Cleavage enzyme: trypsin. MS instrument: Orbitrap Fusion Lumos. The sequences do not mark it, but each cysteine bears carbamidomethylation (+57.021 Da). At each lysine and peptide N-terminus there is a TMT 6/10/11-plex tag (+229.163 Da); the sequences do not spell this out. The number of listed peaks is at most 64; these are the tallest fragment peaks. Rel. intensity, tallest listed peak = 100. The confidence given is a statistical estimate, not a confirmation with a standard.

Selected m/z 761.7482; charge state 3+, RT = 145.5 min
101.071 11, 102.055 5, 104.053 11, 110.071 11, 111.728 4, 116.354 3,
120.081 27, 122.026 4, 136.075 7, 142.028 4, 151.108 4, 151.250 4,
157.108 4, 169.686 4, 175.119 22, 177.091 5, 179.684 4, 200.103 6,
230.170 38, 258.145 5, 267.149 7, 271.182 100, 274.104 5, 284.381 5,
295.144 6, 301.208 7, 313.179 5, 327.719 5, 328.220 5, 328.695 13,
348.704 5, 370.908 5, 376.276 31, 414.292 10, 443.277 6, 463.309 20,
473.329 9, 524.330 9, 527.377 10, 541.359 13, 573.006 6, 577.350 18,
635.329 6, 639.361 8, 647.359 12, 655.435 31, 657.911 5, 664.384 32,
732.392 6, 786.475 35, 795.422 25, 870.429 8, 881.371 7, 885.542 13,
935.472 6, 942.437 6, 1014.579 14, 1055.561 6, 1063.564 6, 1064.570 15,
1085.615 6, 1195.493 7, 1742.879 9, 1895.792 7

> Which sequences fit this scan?
ALLQMVEAAGAVEDDPLRR, probability 99%

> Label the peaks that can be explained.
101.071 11 imm. Q, 102.055 5 imm. E, 104.053 11 imm. M, 110.071 11 ?, 111.728 4 ?, 116.354 3 ?,
120.081 27 ?, 122.026 4 ?, 136.075 7 ?, 142.028 4 ?, 151.108 4 ?, 151.250 4 ?,
157.108 4 y1-H2O, 169.686 4 ?, 175.119 22 y1, 177.091 5 ?, 179.684 4 ?, 200.103 6 internal AAG,
230.170 38 intact tag, 258.145 5 ?, 267.149 7 ?, 271.182 100 y4 2+, 274.104 5 ?, 284.381 5 ?,
295.144 6 ?, 301.208 7 b1, 313.179 5 ?, 327.719 5 ?, 328.220 5 ?, 328.695 13 y5 2+,
348.704 5 ?, 370.908 5 ?, 376.276 31 ?, 414.292 10 b2, 443.277 6 ?, 463.309 20 ?,
473.329 9 ?, 524.330 9 y4-NH3, 527.377 10 b3, 541.359 13 y4, 573.006 6 ?, 577.350 18 ?,
635.329 6 y12 2+, 639.361 8 y5-NH3, 647.359 12 ?, 655.435 31 b4, 657.911 5 ?, 664.384 32 ?,
732.392 6 ?, 786.475 35 b5, 795.422 25 ?, 870.429 8 y16-NH3 2+, 881.371 7 ?, 885.542 13 b6,
935.472 6 y17 2+, 942.437 6 ?, 1014.579 14 b7, 1055.561 6 ?, 1063.564 6 ?, 1064.570 15 ?,
1085.615 6 b8, 1195.493 7 ?, 1742.879 9 b15, 1895.792 7 ?

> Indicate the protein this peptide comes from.
Anion exchange protein (SLC4A2, A0ABI7ZZ76), residues 655 to 673.

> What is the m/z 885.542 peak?
The peak at m/z 885.542 is the ion b6, which here means the first 6 residues (ALLQMV), charge 1+.

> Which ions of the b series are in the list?
b1, b2, b3, b4, b5, b6, b7, b8 and b15.